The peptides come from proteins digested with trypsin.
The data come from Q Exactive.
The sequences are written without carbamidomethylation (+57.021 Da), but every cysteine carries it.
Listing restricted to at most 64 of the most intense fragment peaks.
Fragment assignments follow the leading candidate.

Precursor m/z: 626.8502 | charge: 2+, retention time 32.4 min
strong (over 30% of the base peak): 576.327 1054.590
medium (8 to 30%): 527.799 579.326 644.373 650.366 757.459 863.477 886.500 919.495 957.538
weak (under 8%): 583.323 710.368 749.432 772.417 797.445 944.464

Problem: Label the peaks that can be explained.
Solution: 644.373 (y6) | 757.459 (y7 +I) | 886.500 (y8 +E) | 957.538 (y9 +A) | 1054.590 (y10 +P) | 527.799 (y10++) | 576.327 (y11++ +P)

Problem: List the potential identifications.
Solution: TPPAEIGELVAR (confidence 0.99)

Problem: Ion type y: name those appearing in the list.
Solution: y6, y7, y8, y9, y10 and y11.